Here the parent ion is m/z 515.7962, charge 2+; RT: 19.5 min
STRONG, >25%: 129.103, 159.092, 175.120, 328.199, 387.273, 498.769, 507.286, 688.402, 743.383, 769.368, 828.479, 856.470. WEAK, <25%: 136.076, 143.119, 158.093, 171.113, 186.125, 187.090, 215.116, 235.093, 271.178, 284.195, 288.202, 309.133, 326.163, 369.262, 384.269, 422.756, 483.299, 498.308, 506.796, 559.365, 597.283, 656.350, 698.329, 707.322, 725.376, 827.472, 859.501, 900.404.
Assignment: WREIASLR
Estimated confidence: very strong
Competing matches: none
Modifications: none
Chemical formula: C46H75N15O12
Monoisotopic mass: 1029.5720 Da
Backbone bonds with an ion: 6 of 7
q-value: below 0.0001
Protein's organism: Nitratidesulfovibrio vulgaris
Precursor neutral mass: 1029.578 Da
Residues the ladder does not order: I4-A5
Fragment assignments:
y1-NH3: 158.09
W immonium: 159.09
y1: 175.12
y2-NH3: 271.18
y2: 288.20
b2-NH3: 326.16
y7++: 422.76
prec-H2O++: 506.80
prec-NH3++: 507.29
y5: 559.37
b5: 656.35
y6: 688.40
b6-H2O: 725.38
b6: 743.38
y7-NH3: 827.47
a7: 828.48
b7: 856.47
Likely interfering peptide: MMATYAMGR (2+, m/z 516.23): y5 597.28, y6 698.33, y7 769.37, y8 900.40

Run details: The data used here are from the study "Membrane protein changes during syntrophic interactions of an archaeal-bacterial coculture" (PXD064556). The study's record names Nitratidesulfovibrio vulgaris str. Hildenborough and Methanococcus maripaludis S2. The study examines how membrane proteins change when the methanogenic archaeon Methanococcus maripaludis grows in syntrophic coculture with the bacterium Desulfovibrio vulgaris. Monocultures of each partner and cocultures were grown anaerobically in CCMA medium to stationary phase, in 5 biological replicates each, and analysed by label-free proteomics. Digestion of the proteins employed trypsin. Recorded with HCD fragmentation (instrument: Orbitrap Exploris 480).